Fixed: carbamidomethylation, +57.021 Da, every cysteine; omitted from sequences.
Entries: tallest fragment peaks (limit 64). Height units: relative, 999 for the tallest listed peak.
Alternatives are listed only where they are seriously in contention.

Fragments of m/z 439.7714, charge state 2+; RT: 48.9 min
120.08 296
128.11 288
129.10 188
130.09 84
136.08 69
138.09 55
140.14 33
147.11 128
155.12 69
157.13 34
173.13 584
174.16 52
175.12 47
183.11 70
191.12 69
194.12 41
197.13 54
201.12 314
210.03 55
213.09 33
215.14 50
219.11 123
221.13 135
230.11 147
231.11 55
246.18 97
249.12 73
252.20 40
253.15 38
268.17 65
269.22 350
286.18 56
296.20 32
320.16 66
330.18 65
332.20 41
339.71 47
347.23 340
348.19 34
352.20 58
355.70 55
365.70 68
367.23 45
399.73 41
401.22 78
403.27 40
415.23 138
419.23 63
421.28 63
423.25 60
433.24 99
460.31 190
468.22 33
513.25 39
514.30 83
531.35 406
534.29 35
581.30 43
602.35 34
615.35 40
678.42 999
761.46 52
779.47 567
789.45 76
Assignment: VTFAITVK, probability 0.99
Mods: none
Molecular formula: C42H71N9O11
Mass error: +1.1 ppm
Observed mass: 877.528 Da
Stretches of unproven order: none
Peak identities: 120.08 is imm(F), 129.10 is y(1)-H2O, 130.09 is y(1)-NH3, 147.11 is y(1), 173.13 is a(2), 183.11 is b(2)-H2O, 191.12 is FA-CO internal, 197.13 is IT-H2O internal, 201.12 is b(2), 215.14 is IT internal, 219.11 is FA internal, 221.13 is TF-CO internal, 231.11 is TF-H2O internal, 246.18 is y(2), 249.12 is TF internal, 268.17 is AIT-H2O internal, 286.18 is AIT internal, 320.16 is TFA internal, 330.18 is b(3)-H2O, 332.20 is FAI internal, 339.71 is y(6)++, 347.23 is y(3), 348.19 is b(3), 401.22 is b(4)-H2O, 419.23 is b(4), 433.24 is TFAI internal, 460.31 is y(4), 514.30 is b(5)-H2O, 531.35 is y(5), 615.35 is b(6)-H2O, 678.42 is y(6), 761.46 is y(7)-H2O, 779.47 is y(7)

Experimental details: Proteolytic enzyme: trypsin. The peptides were measured on Q Exactive HF.